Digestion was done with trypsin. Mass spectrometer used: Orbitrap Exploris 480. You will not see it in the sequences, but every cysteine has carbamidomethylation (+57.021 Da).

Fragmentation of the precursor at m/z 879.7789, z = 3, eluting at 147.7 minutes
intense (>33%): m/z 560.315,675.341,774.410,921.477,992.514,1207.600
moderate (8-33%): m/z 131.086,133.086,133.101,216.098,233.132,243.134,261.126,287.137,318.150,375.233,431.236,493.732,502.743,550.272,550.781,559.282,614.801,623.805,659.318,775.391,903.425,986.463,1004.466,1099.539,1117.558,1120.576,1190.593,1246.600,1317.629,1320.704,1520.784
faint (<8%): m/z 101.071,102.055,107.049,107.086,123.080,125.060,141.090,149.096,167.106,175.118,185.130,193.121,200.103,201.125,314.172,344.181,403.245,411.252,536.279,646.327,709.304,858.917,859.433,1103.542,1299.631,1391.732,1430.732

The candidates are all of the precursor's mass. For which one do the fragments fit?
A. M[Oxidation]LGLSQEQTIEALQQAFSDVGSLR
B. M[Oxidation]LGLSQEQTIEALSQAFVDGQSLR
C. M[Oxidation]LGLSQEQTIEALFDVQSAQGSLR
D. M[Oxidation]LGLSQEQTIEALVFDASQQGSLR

B, M[Oxidation]LGLSQEQTIEALSQAFVDGQSLR.

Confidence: 99%
Ions assigned:
immonium Q	101.071
immonium E	102.055
y1	175.118
int. AL	185.130
int. QA	200.103
int. LS	201.125
int. SQ	216.098
a2	233.132
int. IE	243.134
b2	261.126
int. SQA	287.137
int. IEA	314.172
b3	318.150
int. TIE	344.181
y3	375.233
b4	431.236
y5	560.315
b6	646.327
y6	675.341
y7	774.410
y16-NH3++	859.433
b8	903.425
y8	921.477
b9-H2O	986.463
y9	992.514
b9	1004.466
b10-H2O	1099.539
y10-NH3	1103.542
b10	1117.558
y10	1120.576
y11-NH3	1190.593
y11	1207.600
b11	1246.600
b12-H2O	1299.631
b12	1317.629
y12	1320.704
y13	1391.732
b13	1430.732
y14	1520.784